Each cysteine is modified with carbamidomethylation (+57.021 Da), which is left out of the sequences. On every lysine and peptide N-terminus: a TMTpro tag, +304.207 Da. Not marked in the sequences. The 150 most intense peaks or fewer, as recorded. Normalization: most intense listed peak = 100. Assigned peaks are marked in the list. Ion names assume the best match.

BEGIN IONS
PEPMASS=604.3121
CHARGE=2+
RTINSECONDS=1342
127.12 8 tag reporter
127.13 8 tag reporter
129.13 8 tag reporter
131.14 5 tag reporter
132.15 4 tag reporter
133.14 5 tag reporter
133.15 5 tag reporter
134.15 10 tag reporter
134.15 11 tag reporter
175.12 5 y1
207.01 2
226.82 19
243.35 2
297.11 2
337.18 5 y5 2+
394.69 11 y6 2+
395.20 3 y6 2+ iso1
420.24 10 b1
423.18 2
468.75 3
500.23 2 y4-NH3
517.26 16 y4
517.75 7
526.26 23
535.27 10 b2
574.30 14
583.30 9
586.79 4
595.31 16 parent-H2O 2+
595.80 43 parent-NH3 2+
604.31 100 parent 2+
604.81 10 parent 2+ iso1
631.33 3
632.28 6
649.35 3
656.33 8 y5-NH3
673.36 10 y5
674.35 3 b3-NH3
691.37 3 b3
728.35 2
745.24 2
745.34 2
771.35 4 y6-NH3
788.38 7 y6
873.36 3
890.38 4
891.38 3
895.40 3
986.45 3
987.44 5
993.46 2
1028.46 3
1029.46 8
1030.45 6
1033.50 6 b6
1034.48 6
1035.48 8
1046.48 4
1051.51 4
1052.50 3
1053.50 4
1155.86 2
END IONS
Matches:
1) DDRPMNR	85%
PTMs: only the fixed ones
Elemental formula: C42[13C]7H83N15[15N]2O16S
Precursor mass error: -0.3 ppm
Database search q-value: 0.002
Measured neutral mass: 1206.610 Da
Residues the ladder does not order: P4-N6

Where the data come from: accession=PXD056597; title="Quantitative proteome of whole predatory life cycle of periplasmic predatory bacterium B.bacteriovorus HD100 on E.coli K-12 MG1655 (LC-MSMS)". Organism: Bdellovibrio bacteriovorus HD100. enzyme=trypsin. The experiment used Orbitrap Fusion Lumos as its mass spectrometer.